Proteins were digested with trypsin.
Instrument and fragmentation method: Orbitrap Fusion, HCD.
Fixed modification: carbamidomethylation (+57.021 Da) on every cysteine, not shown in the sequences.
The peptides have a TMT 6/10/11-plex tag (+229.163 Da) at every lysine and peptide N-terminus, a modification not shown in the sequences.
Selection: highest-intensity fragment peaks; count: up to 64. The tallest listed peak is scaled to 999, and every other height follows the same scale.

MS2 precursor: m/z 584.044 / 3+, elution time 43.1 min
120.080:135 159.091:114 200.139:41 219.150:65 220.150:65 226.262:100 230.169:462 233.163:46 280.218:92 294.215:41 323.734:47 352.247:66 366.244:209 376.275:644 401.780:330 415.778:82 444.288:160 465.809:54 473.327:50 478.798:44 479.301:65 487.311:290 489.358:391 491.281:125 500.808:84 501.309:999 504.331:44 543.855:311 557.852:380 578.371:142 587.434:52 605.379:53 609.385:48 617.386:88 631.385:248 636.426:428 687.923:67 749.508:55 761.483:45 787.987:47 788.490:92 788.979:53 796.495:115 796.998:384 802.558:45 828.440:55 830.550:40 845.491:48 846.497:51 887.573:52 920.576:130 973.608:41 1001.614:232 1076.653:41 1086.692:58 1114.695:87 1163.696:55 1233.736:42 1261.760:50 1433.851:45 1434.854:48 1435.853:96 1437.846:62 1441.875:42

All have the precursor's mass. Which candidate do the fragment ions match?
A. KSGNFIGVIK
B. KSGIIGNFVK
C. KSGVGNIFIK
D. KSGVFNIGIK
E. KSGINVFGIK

(C)

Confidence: 0.99
Matched peaks: 120.080: Imm-F, 230.169: whole tag, 294.215: b1(2+), 366.244: b3(2+), 376.275: y1, 415.778: b4(2+), 444.288: b5(2+), 489.358: y2, 501.309: b6(2+), 557.852: b7(2+), 578.371: prec-NH3(3+), 587.434: b1, 631.385: b8(2+), 636.426: y3, 687.923: b9(2+), 749.508: y4, 802.558: a4, 830.550: b4, 887.573: b5, 920.576: y6, 1001.614: b6, 1076.653: y8, 1114.695: b7, 1163.696: y9, 1261.760: b8